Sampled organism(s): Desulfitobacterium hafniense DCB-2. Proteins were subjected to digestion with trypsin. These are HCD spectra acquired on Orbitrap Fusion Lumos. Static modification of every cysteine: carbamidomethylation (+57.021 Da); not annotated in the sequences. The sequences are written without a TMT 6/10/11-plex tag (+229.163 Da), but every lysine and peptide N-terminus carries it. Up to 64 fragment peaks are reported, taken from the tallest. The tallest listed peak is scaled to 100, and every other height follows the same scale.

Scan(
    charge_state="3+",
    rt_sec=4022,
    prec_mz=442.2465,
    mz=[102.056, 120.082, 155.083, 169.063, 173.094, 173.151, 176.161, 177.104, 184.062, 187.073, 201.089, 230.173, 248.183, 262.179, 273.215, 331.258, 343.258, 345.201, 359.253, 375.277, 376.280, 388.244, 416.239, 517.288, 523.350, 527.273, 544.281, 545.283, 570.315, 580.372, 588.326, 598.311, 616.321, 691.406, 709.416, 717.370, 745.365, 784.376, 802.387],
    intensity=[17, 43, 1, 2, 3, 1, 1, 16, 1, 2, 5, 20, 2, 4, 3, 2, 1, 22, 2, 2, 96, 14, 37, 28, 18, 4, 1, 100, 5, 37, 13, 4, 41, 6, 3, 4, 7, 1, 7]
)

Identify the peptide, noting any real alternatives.
DAEAEGFK
Estimated confidence: very high

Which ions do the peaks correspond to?
376.28 [y1 +K] | 523.35 [y2 +F] | 262.18 [y2^2] | 580.37 [y3 +G] | 709.42 [y4 +E] | 345.20 [b1 +D] | 416.24 [b2 +A] | 545.28 [b3 +E] | 616.32 [b4 +A] | 745.37 [b5 +E] | 802.39 [b6 +G] | 359.25 [y1-NH3] | 691.41 [y4-H2O] | 527.27 [b3-H2O] | 598.31 [b4-H2O] | 784.38 [b6-H2O] | 388.24 [a2] | 517.29 [a3] | 588.33 [a4] | 717.37 [a5] | 169.06 [int. EG-H2O] | 173.09 [int. AE-CO] | 187.07 [int. EG] | 201.09 [int. AE] | 102.06 [immonium E] | 120.08 [immonium F] | 230.17 [tag ion]